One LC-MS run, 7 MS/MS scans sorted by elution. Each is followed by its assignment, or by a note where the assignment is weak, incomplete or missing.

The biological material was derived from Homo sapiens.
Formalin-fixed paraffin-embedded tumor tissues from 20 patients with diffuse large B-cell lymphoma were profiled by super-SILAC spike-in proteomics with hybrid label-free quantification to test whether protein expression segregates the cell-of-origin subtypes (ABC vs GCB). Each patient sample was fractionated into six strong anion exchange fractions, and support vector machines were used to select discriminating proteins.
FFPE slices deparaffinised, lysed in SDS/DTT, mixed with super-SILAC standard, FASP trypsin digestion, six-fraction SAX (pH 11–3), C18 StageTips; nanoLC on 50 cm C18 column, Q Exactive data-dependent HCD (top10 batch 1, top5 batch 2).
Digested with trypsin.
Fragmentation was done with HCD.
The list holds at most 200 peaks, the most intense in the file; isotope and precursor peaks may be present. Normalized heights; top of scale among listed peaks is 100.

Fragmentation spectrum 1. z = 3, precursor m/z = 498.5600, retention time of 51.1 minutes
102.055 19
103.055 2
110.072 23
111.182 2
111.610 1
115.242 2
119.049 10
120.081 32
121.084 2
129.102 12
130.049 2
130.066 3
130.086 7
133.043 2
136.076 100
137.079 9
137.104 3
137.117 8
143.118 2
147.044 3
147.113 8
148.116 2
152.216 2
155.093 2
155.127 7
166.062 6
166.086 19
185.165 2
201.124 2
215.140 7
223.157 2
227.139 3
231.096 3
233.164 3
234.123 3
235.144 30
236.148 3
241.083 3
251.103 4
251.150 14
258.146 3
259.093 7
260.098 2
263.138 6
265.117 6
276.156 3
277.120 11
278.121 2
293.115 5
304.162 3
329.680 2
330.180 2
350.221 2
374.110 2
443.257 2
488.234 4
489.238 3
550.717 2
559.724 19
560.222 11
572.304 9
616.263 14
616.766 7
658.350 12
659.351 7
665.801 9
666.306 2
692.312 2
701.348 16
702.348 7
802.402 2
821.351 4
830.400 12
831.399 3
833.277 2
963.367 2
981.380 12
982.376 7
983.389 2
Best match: YVLHC[Carbamidomethyl]Q[Deamidated]GTEEEK - 99%
Peak labels: 136.076 [immonium Y]; 235.144 [a(2)]; 110.072 [immonium H]; 102.055 [immonium E]; 559.724 [y(9)++]; 251.150 [LH internal]; 616.263 [y(10)++]; 129.102 [y(1)-H2O]; 981.380 [y(8)]; 560.222 [y(9)++ isotope]; 665.801 [y(11)++]; 137.079 [immonium Y isotope]; 147.113 [y(1)]; 259.093 [EE internal]; 130.086 [y(1)-NH3]; 982.376 [y(8) isotope]; 616.766 [y(10)++ isotope]; 263.138 [b(2)]; 821.351 [y(7)]; 276.156 [y(2)]; 258.146 [y(2)-H2O]; 236.148 [a(2) isotope]; 241.083 [EE-H2O internal]; 130.066 [y(2)-NH3++]; 231.096 [TE internal]; 692.312 [y(6)]; 350.221 [VLH internal]; 223.157 [LH-CO internal]; 963.367 [y(8)-H2O]; 148.116 [y(1) isotope]; 666.306 [y(11)++ isotope]; 550.717 [y(9)-H2O++]; 260.098 [EE internal isotope]; 133.043 [immonium C(cam)]

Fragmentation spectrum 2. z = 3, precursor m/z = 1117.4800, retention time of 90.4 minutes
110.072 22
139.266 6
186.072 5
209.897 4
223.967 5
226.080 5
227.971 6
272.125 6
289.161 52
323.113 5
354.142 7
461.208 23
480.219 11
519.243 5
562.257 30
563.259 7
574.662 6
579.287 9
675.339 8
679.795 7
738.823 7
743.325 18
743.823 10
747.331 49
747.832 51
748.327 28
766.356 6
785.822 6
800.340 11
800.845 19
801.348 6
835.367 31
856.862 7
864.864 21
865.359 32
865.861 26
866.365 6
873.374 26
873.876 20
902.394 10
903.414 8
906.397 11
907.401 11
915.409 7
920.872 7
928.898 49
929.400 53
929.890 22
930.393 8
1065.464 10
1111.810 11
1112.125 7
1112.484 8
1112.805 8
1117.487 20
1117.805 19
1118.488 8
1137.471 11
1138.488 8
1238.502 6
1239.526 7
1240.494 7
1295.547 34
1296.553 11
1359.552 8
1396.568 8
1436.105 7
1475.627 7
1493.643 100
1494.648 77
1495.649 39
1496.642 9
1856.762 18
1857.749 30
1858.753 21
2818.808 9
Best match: AAEAHVDAHYYEQNEQPTGTC[Carbamidomethyl]AAC[Carbamidomethyl]ITGDNR isolated at M+1 - 85%; or none of these - 15%
Peak labels: 1493.643 [y(14)]; 1494.648 [y(14) isotope]; 929.400 [b(16)++ isotope]; 289.161 [y(2)]; 747.832 [y(14)++ isotope]; 747.331 [y(14)++]; 928.898 [b(16)++]; 1495.649 [y(14) 2nd isotope]; 1295.547 [y(12)]; 865.359 [b(15)++ isotope]; 835.367 [y(7)]; 562.257 [y(5)]; 748.327 [y(14)++ 2nd isotope]; 865.861 [b(15)++ 2nd isotope]; 461.208 [y(4)]; 110.072 [immonium H]; 864.864 [b(15)++]; 800.845 [b(14)++ isotope]; 743.325 [b(13)++]; 1856.762 [b(16)]; 906.397 [y(8)]; 1296.553 [y(12) isotope]; 800.340 [b(14)++]; 907.401 [y(8) isotope]; 480.219 [b(5)]; 1137.471 [y(10)]; 1065.464 [b(10)]; 743.823 [b(13)++ isotope]; 902.394 [b(9)]; 1496.642 [y(14) 3rd isotope]; 579.287 [b(6)]; 1396.568 [y(13)]; 675.339 [y(6)]; 738.823 [y(14)-NH3++]; 563.259 [y(5) isotope]; 1475.627 [y(14)-H2O]; 1436.105 [b(26)-H2O++]; 866.365 [b(15)++ 3rd isotope]; 1238.502 [y(11)]; 801.348 [b(14)++ 2nd isotope]; 272.125 [b(3)]

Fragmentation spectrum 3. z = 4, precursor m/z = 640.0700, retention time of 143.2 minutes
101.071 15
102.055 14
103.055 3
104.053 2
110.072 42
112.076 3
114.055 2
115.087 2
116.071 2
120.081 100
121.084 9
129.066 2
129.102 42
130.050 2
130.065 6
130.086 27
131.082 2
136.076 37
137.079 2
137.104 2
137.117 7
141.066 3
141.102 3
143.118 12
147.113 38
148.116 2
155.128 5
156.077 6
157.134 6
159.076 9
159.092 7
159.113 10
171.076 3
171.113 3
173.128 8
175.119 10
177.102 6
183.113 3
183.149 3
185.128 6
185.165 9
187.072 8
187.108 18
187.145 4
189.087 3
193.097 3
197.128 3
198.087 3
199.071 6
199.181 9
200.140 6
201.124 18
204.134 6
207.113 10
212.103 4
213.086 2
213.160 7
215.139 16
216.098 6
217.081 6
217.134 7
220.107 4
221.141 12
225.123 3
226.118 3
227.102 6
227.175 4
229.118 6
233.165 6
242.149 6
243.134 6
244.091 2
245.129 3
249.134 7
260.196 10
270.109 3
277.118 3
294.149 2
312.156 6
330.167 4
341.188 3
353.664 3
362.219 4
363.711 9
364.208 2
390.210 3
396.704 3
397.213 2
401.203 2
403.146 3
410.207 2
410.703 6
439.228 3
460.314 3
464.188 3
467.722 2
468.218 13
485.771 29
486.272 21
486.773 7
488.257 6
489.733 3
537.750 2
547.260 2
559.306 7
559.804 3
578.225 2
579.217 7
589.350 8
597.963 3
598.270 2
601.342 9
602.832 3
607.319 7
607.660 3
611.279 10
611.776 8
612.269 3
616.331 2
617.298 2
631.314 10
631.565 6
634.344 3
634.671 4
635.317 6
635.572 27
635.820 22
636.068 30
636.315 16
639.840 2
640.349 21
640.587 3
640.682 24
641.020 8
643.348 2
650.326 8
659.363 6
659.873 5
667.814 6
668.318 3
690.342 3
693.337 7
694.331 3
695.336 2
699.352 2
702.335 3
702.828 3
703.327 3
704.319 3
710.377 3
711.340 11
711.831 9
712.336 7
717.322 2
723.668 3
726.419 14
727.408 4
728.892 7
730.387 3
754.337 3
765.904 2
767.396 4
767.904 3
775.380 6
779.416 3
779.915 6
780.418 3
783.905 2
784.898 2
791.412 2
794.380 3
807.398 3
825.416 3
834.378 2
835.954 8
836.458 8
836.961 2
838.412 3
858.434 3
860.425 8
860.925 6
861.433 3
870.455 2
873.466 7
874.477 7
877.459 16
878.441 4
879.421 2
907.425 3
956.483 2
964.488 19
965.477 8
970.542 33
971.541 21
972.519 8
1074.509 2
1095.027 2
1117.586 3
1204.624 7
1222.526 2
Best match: Q[Deamidated]SQHDKIDASELSFPFHESILK - 50%; or QSQ[Deamidated]HDKIDASELSFPFHESILK - 35%; or QSQHDKIDASELSFPFHESILK isolated at M+1 - 15%
Peak labels, taking the likeliest candidate: 120.081 [immonium F]; 129.102 [y(1)-H2O]; 110.072 [immonium H]; 147.113 [y(1)]; 970.542 [y(8)]; 636.068 [parent-NH3++++ isotope]; 485.771 [y(8)++]; 635.572 [parent-H2O++++]; 130.086 [y(1)-NH3]; 635.820 [parent-NH3++++]; 486.272 [y(8)++ isotope]; 971.541 [y(8) isotope]; 201.124 [LS internal]; 215.139 [EL-CO internal]; 636.315 [parent-NH3++++ 2nd isotope]; 101.071 [immonium Q]; 102.055 [a(1)]; 726.419 [y(6)]; 468.218 [b(8)-H2O++]; 711.340 [PFHESI internal]; 260.196 [y(2)]; 611.279 [b(16)+++]; 363.711 [y(6)++]; 711.831 [b(13)-H2O++]; 159.076 [AS internal]; 121.084 [immonium F isotope]; 199.181 [IL-CO internal]; 972.519 [y(17)-NH3++]; 173.128 [LS-CO internal]; 860.425 [y(15)++]; 589.350 [y(5)]; 187.072 [DA internal]; 579.217 [b(5)-H2O]; 559.306 [y(9)++]; 712.336 [b(13)-H2O++ isotope]; 1204.624 [y(10)]; 873.466 [y(7)]; 486.773 [y(8)++ 2nd isotope]; 217.134 [FP-CO internal]; 860.925 [y(15)++ isotope]; 243.134 [EL internal]; 410.703 [b(7)-H2O++]; 659.363 [y(11)++]; 217.081 [b(2)]; 199.071 [b(2)-H2O]; 229.118 [ID internal]; 312.156 [SEL-H2O internal]; 216.098 [SQ internal]; 187.145 [y(3)++]; 227.175 [IL internal]; 767.396 [y(13)++]; 330.167 [SEL internal]; 1117.586 [y(9)]; 183.113 [LS-H2O internal]; 460.314 [y(4)]; 403.146 [DASE internal]; 838.412 [b(7)]; 189.087 [a(2)]; 612.269 [b(11)-NH3++]; 464.188 [b(4)-H2O]; 907.425 [b(16)-H2O++]; 225.123 [EL-H2O internal]; 141.066 [AS-H2O internal]; 559.804 [y(9)++ isotope]; 198.087 [SQ-H2O internal]; 861.433 [y(15)++ 2nd isotope]; 767.904 [y(13)++ isotope]; 245.129 [FP internal]; 794.380 [b(14)++]; 401.203 [ASEL internal]; 834.378 [b(15)-NH3++]; 131.082 [AS-CO internal]; 148.116 [y(1) isotope]; 1222.526 [b(11)-H2O]

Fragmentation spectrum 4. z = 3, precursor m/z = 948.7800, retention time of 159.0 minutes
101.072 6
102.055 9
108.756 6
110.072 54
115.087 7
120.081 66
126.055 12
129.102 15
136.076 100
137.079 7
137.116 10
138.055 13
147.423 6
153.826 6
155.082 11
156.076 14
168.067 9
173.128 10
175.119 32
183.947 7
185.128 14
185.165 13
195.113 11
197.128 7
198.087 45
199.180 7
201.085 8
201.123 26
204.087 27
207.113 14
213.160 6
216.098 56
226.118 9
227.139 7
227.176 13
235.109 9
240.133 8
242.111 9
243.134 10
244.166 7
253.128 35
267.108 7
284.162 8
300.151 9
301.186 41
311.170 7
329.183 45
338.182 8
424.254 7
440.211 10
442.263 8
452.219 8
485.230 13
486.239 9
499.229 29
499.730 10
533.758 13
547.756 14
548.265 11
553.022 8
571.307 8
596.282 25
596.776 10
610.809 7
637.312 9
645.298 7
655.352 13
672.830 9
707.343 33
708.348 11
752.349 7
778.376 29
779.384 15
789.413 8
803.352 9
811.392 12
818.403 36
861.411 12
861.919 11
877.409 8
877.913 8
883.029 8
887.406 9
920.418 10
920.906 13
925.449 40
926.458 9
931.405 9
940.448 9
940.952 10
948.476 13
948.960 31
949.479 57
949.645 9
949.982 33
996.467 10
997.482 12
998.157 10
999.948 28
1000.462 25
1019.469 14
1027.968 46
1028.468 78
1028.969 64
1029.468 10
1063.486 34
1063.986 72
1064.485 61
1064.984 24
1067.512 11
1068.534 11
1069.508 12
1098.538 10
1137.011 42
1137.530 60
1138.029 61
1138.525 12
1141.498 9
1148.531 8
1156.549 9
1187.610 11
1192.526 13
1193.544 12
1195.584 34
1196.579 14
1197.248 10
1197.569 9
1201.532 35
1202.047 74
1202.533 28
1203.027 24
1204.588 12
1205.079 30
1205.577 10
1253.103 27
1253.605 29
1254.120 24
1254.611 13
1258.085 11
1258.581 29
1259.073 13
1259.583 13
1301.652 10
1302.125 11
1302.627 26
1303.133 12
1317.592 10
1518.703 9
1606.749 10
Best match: GSALLEFAGGTSFGSEHQ[Deamidated]AAFAGPSGAYR - 90%; or GSALLEFAGGTSFGSEHQAAFAGPSGAYR isolated at M+1 - 5%
A deamidated peptide is hard to tell from a heavier isotope of the unmodified one.
Peak labels, taking the likeliest candidate: 136.076 [immonium Y]; 1028.468 [y(21)++]; 1202.047 [y(24)++]; 1063.986 [y(22)++]; 120.081 [immonium F]; 1028.969 [y(21)++ isotope]; 1064.485 [y(22)++ isotope]; 1138.029 [y(23)++ isotope]; 1137.530 [y(23)++]; 216.098 [b(3)]; 110.072 [immonium H]; 329.183 [b(4)]; 198.087 [b(3)-H2O]; 301.186 [a(4)]; 925.449 [y(9)]; 707.343 [y(7)]; 175.119 [y(1)]; 778.376 [y(8)]; 1258.581 [y(25)++]; 999.948 [y(20)++]; 1064.984 [y(22)++ 2nd isotope]; 779.384 [y(8) isotope]; 185.128 [AL internal]; 207.113 [SF-CO internal]; 1019.469 [y(21)-H2O++]; 920.906 [y(18)++]; 1259.073 [y(25)++ isotope]; 1259.583 [y(25)++ 2nd isotope]; 227.176 [LL internal]; 1069.508 [b(22)++]; 1193.544 [y(24)-NH3++]; 1138.525 [y(23)++ 2nd isotope]; 155.082 [GP internal]; 708.348 [y(7) isotope]; 1067.512 [y(11)]; 1606.749 [y(16)]; 243.134 [LE internal]; 1029.468 [y(21)++ 2nd isotope]; 235.109 [SF internal]; 102.055 [immonium E]; 226.118 [AGP internal]; 926.458 [y(9) isotope]; 201.085 [Q[Deamidated]A internal]; 877.913 [y(17)++ isotope]; 789.413 [b(8)]; 877.409 [y(17)++]; 338.182 [y(2)]; 442.263 [b(5)]; 571.307 [b(6)]; 267.108 [EH internal]; 424.254 [b(5)-H2O]; 311.170 [b(4)-H2O]; 137.079 [immonium Y isotope]; 199.180 [LL-CO internal]

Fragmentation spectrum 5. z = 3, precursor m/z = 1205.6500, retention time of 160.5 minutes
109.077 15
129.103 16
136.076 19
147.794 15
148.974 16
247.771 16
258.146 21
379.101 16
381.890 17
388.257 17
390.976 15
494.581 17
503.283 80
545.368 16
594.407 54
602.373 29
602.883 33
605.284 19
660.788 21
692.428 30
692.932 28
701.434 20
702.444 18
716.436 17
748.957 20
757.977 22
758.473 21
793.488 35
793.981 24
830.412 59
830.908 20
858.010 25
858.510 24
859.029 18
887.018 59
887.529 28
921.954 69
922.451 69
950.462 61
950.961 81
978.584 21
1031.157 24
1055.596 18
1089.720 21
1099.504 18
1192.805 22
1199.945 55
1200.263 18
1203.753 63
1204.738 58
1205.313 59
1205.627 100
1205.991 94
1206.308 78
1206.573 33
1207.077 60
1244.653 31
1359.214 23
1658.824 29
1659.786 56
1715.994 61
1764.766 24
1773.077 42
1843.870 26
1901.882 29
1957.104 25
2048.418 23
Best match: RKPVLPALTINPTIAEGPSPTSEGASEANLVDLQK isolated at M+1 - 80%; or RKPVLPALTINPTIAEGPSPTSEGASEAN[Deamidated]LVDLQK - 10%
Peak labels, taking the likeliest candidate: 950.961 [y(19)++ isotope]; 503.283 [y(4)]; 922.451 [y(18)++ isotope]; 921.954 [y(18)++]; 1203.753 [b(11)]; 950.462 [y(19)++]; 1205.313 [parent+++]; 594.407 [b(5)]; 793.488 [b(15)++]; 1244.653 [y(12)]; 692.428 [b(13)-H2O++]; 602.373 [b(11)++]; 1658.824 [y(16)]; 692.932 [b(13)-H2O++ isotope]; 858.010 [b(16)++]; 858.510 [b(16)++ isotope]; 757.977 [b(14)++]; 758.473 [b(14)++ isotope]; 1089.720 [b(10)]; 258.146 [y(2)-NH3]; 978.584 [b(19)++]; 748.957 [b(14)-H2O++]; 701.434 [b(13)++]; 388.257 [y(3)]; 545.368 [b(10)++]; 129.103 [y(1)-H2O]

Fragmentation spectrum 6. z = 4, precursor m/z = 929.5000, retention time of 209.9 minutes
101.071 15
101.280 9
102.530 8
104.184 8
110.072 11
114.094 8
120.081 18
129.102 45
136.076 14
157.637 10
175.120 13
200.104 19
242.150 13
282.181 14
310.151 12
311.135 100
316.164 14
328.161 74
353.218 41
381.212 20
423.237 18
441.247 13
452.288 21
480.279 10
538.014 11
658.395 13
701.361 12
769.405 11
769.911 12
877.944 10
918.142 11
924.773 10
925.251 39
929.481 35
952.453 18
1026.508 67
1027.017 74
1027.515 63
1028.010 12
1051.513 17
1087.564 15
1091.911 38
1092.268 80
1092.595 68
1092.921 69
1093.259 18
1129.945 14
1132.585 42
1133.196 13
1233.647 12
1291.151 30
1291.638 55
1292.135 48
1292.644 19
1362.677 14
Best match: QAQIPLAAVIKPFATIPSNESPLYLVNHGESGPVR isolated at M+1 - 85%; or none of these - 15%
Peak labels: 311.135 [b(3)-NH3]; 328.161 [b(3)]; 1027.017 [y(19)++ isotope]; 1026.508 [y(19)++]; 1027.515 [y(19)++ 2nd isotope]; 353.218 [PLAA internal]; 1091.911 [y(31)+++]; 1291.151 [y(24)++]; 452.288 [QIPL internal]; 200.104 [b(2)]; 120.081 [immonium F]; 423.237 [b(4)-H2O]; 952.453 [y(9)]; 1051.513 [y(10)]; 101.071 [a(1)]; 316.164 [PFA internal]; 282.181 [PLA internal]; 136.076 [immonium Y]; 242.150 [QI internal]; 441.247 [b(4)]; 175.120 [y(1)]; 310.151 [b(3)-H2O]; 701.361 [y(7)]; 1028.010 [y(19)++ 3rd isotope]; 769.911 [y(14)++ isotope]; 1233.647 [y(23)-H2O++]; 110.072 [immonium H]; 769.405 [y(14)++]

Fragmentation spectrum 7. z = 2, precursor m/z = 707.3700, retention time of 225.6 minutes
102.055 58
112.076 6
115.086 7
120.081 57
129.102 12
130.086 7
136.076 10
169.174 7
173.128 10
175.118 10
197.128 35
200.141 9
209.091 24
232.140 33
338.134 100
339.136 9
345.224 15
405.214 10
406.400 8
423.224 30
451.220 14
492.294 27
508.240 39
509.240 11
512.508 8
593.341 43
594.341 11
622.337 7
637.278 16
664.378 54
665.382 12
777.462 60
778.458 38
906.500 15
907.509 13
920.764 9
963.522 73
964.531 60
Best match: [Gln->pyro-Glu]-QPELGELATFLGR - 99%
Peak labels: 338.134 [b(3)]; 963.522 [y(9)]; 964.531 [y(9) isotope]; 777.462 [y(7)]; 102.055 [immonium E]; 120.081 [immonium F]; 664.378 [y(6)]; 593.341 [y(5)]; 508.240 [b(5)]; 778.458 [y(7) isotope]; 232.140 [y(2)]; 423.224 [a(4)]; 492.294 [y(4)]; 209.091 [b(2)]; 637.278 [b(6)]; 906.500 [y(8)]; 345.224 [y(3)]; 451.220 [b(4)]; 907.509 [y(8) isotope]; 665.382 [y(6) isotope]; 509.240 [b(5) isotope]; 594.341 [y(5) isotope]; 175.118 [y(1)]; 339.136 [b(3) isotope]